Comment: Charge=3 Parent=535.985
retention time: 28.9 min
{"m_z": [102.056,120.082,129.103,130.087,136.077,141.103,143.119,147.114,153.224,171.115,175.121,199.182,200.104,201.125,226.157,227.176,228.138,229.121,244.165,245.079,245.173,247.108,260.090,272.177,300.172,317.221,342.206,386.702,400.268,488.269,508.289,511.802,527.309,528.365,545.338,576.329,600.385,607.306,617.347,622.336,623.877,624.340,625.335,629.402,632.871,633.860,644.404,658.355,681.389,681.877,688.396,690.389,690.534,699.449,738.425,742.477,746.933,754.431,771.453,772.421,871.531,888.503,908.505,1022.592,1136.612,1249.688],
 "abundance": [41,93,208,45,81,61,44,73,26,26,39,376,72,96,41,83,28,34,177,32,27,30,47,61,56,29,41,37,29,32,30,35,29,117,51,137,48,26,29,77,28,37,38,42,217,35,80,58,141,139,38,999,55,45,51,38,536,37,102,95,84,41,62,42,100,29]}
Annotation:
147.114  y1
244.165  y2
528.365  y4
1022.592  y8
511.802  y8²⁺
576.329  y9²⁺
632.871  y10²⁺
690.389  y11²⁺
746.933  y12²⁺
227.176  b2
342.206  b3
681.877  b11²⁺
129.103  y1-H2O
130.087  y1-NH3
226.157  y2-H2O
623.877  y10-H2O²⁺
681.389  y11-H2O²⁺
738.425  y12-NH3²⁺
199.182  a2
102.056  E immonium
Peptide: ILDIEH[Oxidation]LLDRKPK
P(correct): 0.70
Measured neutral mass: 1604.933 Da

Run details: Organism of origin: Acididesulfobacillus acetoxydans. The sample: strain: DSM 29876; material: cells; medium: anoxic basal medium with glycerol and yeast extract; time: mid-exponential phase; treatment: nitrate as electron acceptor (20 mM nitrate). Proteins were digested with trypsin. Note that the data were acquired on Orbitrap Exploris 480 with HCD fragmentation.